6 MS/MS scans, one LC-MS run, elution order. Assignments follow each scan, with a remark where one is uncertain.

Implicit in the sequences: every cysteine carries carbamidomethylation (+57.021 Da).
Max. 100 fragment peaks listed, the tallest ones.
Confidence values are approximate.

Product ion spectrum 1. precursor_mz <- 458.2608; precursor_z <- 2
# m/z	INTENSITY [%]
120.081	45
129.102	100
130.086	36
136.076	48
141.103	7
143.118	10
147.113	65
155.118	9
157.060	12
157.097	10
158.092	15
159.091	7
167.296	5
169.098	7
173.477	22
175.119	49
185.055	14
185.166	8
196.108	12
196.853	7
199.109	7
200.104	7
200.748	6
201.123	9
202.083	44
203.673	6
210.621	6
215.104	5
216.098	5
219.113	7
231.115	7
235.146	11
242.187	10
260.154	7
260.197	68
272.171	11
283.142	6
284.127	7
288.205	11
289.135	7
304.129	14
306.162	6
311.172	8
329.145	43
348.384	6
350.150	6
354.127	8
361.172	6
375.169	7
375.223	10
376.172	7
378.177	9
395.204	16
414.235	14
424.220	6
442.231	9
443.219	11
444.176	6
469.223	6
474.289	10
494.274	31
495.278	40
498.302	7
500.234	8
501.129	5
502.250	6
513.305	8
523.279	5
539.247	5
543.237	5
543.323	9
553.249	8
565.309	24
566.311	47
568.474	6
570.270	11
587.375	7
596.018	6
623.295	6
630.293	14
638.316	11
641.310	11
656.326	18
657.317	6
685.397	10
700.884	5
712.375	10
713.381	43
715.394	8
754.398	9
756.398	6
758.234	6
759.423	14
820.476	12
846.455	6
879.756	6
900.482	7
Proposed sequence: [+27.9949]-KGDIVDIK, fairly confident
Cleavages seen: 6 of 7
Protein match: Large ribosomal subunit protein eL21 (Rpl21, O09167)
Labelled peaks:
129.102	a1
130.086	y1-17
147.113	y1
157.097	b1
196.108	b2-18
242.187	y2-18
260.197	y2
329.145	b3
375.223	y3
414.235	a4
424.220	b4-18
442.231	b4
474.289	y4
587.375	y5
638.316	b6-18
656.326	b6
759.423	y7

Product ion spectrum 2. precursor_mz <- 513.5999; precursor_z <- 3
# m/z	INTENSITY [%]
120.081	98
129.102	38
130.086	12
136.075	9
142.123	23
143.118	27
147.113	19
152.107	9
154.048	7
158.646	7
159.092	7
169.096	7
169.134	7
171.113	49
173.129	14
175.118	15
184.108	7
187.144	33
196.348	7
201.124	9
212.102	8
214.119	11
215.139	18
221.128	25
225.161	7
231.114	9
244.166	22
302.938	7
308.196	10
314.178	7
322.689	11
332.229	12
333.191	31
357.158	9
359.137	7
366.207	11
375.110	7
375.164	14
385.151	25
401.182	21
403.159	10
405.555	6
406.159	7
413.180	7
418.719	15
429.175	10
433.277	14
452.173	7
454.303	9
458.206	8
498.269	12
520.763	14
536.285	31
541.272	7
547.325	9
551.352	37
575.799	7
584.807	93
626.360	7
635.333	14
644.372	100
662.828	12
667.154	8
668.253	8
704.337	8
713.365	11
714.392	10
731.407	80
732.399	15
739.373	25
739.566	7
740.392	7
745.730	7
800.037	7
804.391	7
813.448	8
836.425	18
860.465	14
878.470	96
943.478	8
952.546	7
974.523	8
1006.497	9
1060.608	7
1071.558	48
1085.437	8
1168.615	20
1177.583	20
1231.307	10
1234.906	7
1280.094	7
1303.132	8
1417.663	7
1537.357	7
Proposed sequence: LTFD[-18.0106]TTFSPNTGKK, tentative; alternatively LTFDTT[-18.0106]FSPNTGKK, doubtful; alternatively LTFDT[-18.0106]TFSPNTGKK, doubtful
Protein match: Non-selective voltage-gated ion channel VDAC2 (Vdac2, Q60930)
Labelled peaks under the best match:
120.081	imm F
129.102	y1-18
130.086	y1-17
147.113	y1
187.144	a2
215.139	b2
314.178	y6-17^2+
322.689	y6^2+
332.229	y3
366.207	y7^2+
433.277	y4
498.269	int. PNTGK
547.325	y5
626.360	y6-18
644.372	y6
662.828	y12^2+
704.337	y13-18^2+
713.365	y13^2+
731.407	y7
860.465	y8-18
878.470	y8
1177.583	y11

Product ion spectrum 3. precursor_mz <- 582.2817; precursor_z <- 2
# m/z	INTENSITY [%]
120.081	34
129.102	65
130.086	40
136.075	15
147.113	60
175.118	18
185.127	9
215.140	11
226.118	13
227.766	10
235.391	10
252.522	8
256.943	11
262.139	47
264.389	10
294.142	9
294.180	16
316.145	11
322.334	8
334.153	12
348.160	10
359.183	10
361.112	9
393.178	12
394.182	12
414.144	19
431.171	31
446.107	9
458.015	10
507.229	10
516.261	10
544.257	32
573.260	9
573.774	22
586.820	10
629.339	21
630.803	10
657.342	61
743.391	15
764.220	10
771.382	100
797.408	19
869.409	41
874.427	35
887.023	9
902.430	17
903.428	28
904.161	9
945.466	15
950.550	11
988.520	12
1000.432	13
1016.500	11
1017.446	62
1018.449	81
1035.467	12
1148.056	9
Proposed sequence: [+27.9949]-MRDILNMDK, fairly confident
Cleavages seen: 7 of 8
Protein match: Carbamoyl-phosphate synthase [ammonia], mitochondrial (Cps1, Q8C196)
Labelled peaks:
129.102	y1-18
130.086	y1-17
147.113	y1
262.139	y2
316.145	b2
393.178	y3
414.144	b3-17
431.171	b3
507.229	y4
516.261	a4
544.257	b4
573.774	parent-17^2+
657.342	b5
743.391	a6
771.382	b6
874.427	a7
902.430	b7
1000.432	b8-17
1017.446	b8

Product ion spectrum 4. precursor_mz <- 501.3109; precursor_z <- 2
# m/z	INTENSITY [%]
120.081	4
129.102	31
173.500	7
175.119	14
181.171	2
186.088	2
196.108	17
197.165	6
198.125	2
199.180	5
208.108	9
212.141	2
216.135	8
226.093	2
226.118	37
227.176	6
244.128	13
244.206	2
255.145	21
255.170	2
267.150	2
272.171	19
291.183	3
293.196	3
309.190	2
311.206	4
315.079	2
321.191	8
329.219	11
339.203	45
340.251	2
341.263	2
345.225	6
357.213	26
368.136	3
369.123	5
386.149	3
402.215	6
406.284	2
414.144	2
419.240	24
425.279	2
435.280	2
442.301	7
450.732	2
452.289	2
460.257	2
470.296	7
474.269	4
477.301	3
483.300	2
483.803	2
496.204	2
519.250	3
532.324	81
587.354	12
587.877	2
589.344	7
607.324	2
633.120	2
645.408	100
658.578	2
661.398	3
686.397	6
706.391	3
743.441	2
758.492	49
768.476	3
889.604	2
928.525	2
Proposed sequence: [+27.9949]-SKLILFPR, fairly confident
Cleavages seen: 6 of 7
Protein match: Large ribosomal subunit protein eL13 (Rpl13, P47963)
Labelled peaks:
120.081	imm F
175.119	y1
199.180	int. LI-28
216.135	a2
226.118	b2-18
227.176	int. LI
244.128	b2
255.145	y2-17
272.171	y2
329.219	a3
339.203	b3-18
357.213	b3
402.215	y3-17
419.240	y3
435.280	y7-17^2+
442.301	a4
452.289	b4-18
470.296	b4
532.324	y4
645.408	y5
758.492	y6

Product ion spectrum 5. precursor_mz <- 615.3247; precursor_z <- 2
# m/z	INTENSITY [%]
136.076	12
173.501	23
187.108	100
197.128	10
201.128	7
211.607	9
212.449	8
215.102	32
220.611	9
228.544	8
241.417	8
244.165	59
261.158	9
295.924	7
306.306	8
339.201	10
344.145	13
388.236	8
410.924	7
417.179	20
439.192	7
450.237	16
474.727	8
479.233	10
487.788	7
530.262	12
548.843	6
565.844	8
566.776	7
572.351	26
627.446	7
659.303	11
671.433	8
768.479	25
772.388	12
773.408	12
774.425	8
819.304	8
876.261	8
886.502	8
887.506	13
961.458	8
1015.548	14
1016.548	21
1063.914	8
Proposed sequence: DVELN[-17.0265]GVYIPK, doubtful
Labelled peaks:
136.076	imm Y
187.108	a2
215.102	b2
244.165	y2
344.145	b3
417.179	int. N[-17.0265]GVY
886.502	y8
1015.548	y9

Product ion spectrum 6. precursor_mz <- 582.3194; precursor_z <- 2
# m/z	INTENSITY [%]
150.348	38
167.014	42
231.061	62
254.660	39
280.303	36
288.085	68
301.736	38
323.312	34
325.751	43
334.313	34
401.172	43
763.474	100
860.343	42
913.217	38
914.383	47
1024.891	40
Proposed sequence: [+27.9949]-SDGIYIINLK, doubtful
Labelled peaks:
231.061	b2
288.085	b3
401.172	b4
763.474	y6

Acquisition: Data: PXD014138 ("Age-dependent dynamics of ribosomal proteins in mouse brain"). In terms of species, the sample is from Mus musculus. Sample details: strain: CD-1 IGS. Digestion: trypsin. Spectra from Orbitrap Fusion.